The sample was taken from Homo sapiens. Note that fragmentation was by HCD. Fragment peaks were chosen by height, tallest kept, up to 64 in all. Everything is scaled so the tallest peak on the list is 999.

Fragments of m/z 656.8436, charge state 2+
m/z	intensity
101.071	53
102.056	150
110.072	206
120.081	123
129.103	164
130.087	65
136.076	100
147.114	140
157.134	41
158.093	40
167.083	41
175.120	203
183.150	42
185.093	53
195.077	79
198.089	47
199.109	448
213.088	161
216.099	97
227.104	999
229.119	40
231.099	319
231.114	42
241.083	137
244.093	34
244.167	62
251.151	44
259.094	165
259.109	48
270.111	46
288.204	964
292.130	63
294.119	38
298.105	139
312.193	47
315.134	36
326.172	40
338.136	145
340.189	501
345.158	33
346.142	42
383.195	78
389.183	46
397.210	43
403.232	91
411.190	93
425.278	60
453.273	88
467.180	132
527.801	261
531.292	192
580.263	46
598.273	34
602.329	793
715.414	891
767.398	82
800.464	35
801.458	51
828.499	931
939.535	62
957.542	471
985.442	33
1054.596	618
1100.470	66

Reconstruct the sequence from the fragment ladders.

The precursor m/z of 656.8436 at charge 2+ translates to a neutral mass of 1311.673 Da.

The y series goes from the C-terminus, and its starting value is water plus a proton (19.018):
y1 175.120: +156.102 = R
y2 288.204: +113.084 = L/I
y3 403.232: +115.028 = D
y4 531.292: +128.060 = Q
y5 602.329: +71.037 = A
y6 715.414: +113.085 = L/I
y7 828.499: +113.085 = L/I
y8 957.542: +129.043 = E
y9 1054.596: +97.054 = P
The gap from the last y ion to the whole peptide (MH+) is 258.08, which corresponds to tentatively E + E

In the b series, reading runs from the N-terminus and begins at a proton (1.007):
b2 259.094: +258.087 = tentatively E + E
b? 598.273: +339.179 = an unassigned stretch

Partial sequence: [258.087 Da]PELLAQDLR. Each L may be isoleucine.

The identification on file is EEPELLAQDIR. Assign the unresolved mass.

EE accounts for the 258.087 gap (calc. 258.085).
Calculated mass 1311.667 Da; observed 1311.673 Da.

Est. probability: 0.99
Assignments: 101.071: imm Q; 102.056: a1; 158.093: y1-NH3; 175.120: y1; 199.109: EP-CO internal; 216.099: QD-CO internal; 227.104: EP internal; 229.119: DI internal; 231.099: a2; 241.083: b2-H2O; 244.093: QD internal; 259.094: b2; 288.204: y2; 315.134: AQD internal; 338.136: b3-H2O; 340.189: PEL internal; 403.232: y3; 453.273: PELL internal; 467.180: b4-H2O; 527.801: y9++; 531.292: y4; 580.263: b5-H2O; 598.273: b5; 602.329: y5; 715.414: y6; 828.499: y7; 939.535: y8-H2O; 957.542: y8; 1054.596: y9